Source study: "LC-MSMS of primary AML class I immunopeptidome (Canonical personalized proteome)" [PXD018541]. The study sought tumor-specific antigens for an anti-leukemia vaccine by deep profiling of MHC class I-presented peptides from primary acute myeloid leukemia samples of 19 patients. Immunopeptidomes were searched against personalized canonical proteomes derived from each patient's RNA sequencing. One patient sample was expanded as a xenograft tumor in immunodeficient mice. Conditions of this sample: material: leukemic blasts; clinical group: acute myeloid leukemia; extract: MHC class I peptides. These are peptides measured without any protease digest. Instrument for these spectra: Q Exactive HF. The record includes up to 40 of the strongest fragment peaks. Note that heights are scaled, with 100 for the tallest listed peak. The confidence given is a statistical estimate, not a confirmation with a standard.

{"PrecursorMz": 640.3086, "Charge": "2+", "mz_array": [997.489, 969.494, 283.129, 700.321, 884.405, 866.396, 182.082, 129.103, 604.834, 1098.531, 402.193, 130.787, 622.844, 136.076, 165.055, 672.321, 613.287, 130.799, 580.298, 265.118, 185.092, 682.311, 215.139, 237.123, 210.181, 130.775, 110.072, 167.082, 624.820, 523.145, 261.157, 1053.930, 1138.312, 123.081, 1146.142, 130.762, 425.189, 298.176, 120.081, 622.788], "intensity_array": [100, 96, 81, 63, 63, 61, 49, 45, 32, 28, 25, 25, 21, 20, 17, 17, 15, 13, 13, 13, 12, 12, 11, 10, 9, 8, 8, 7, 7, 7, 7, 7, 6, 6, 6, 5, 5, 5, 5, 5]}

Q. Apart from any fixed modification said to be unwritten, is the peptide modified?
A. None.

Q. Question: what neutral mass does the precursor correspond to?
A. 1278.603 Da, calculated as (m/z − 1.00728) × 2.

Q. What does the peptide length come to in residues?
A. Length: 11 residues.

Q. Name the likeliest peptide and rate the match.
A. RMNPNSPSITY [very high, 99%]

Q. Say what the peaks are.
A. 136.076 [imm(Y)], 167.082 [int(SP-18)], 182.082 [y1], 185.092 [int(SP)], 215.139 [int(IT)], 265.118 [y2-18], 283.129 [y2], 298.176 [int(PSI)], 402.193 [b3], 580.298 [y5], 613.287 [b5], 672.321 [a6], 682.311 [b6-18], 700.321 [b6], 866.396 [b8-18], 884.405 [b8], 969.494 [a9], 997.489 [b9], 1098.531 [b10]

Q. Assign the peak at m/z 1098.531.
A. The peak at m/z 1098.531 is b10: the first 10 residues (RMNPNSPSIT), charge 1+.

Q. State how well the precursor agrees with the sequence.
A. The calculated m/z comes out at 640.3086, for an error of 0.0 ppm.

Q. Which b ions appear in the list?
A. b3, b5, b6, b8, b9 and b10.

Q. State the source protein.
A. Enhancer of rudimentary homolog (ERH, P84090), residues 42 to 52.